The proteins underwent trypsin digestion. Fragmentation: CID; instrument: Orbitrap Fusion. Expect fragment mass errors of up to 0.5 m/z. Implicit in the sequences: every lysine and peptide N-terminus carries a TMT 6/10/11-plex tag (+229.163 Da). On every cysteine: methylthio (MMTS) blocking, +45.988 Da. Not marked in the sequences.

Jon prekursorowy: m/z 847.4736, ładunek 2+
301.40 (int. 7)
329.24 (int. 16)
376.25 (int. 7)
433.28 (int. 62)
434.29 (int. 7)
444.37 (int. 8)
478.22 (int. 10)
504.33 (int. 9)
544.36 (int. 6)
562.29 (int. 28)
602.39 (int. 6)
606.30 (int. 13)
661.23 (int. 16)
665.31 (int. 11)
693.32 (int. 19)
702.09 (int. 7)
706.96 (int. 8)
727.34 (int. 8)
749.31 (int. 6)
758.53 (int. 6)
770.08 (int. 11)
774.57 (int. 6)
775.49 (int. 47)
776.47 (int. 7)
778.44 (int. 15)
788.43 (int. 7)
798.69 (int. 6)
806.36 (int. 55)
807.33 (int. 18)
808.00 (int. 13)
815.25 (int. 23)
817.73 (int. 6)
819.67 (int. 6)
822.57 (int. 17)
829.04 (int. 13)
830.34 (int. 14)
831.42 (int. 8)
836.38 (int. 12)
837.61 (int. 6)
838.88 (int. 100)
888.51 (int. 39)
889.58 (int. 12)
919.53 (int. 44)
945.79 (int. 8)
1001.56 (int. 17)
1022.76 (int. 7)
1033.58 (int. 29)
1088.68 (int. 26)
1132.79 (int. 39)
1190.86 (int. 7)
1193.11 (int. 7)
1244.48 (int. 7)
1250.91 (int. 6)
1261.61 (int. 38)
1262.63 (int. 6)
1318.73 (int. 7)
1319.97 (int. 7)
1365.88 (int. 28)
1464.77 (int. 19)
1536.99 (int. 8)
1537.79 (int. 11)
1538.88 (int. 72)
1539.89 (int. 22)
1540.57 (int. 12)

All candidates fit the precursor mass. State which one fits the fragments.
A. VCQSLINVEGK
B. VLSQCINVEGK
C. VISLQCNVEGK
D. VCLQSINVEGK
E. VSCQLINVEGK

(A)

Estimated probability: 95%
Fragment annotation:
329.24: b1
376.25: y1
433.28: y2
434.29: y2 isotope
478.22: b2
544.36: y3-H2O
562.29: y3
606.30: b3
665.31: a4
693.32: b4
758.53: y5-NH3
775.49: y5
776.47: y5 isotope
778.44: a5
788.43: b5-H2O
806.36: b5
807.33: b5 isotope
838.88: precursor-H2O++
888.51: y6
889.58: y6 isotope
919.53: b6
1001.56: y7
1033.58: b7
1088.68: y8
1132.79: b8
1244.48: b9-NH3
1261.61: b9
1262.63: b9 isotope
1318.73: b10
1365.88: y10